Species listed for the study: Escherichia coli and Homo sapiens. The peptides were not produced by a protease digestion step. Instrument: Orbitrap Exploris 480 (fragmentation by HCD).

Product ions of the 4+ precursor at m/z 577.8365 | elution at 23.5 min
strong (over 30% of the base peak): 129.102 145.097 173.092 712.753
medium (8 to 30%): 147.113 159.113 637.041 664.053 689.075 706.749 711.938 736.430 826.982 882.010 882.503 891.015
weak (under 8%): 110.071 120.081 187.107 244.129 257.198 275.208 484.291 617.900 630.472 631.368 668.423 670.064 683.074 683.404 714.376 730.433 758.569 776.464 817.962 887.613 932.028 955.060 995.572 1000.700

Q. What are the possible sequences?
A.
1. TAAGVKQTESTSFLEKKVKKK | 0.99

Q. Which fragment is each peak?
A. 147.113 = y1 +K, 275.208 = y2 +K, 630.472 = y5 +KVK, 758.569 = y6 +K, 887.613 = y7 +E, 1000.700 = y8 +L, 617.900 = y10 2+ +SF, 668.423 = y11 2+ +T, 711.938 = y12 2+ +S, 776.464 = y13 2+ +E, 826.982 = y14 2+ +T, 891.015 = y15 2+ +Q, 955.060 = y16 2+ +K, 637.041 = y16 3+, 670.064 = y17 3+ +V, 689.075 = y18 3+ +G, 712.753 = y19 3+ +A, 736.430 = y20 3+ +A, 173.092 = b2 +TA, 244.129 = b3 +A, 129.102 = y1-H2O, 257.198 = y2-H2O, 882.010 = y15-H2O 2+, 882.503 = y15-NH3 2+, 145.097 = a2, 120.081 = imm. F

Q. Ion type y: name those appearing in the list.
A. y1, y2, y5, y6, y7, y8, y10, y11, y12, y13, y14, y15, y16, y17, y18, y19 and y20.

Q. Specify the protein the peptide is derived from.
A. Proteasome subunit alpha type-6 (PSMA6, P60900, Homo sapiens), residues 166 to 186.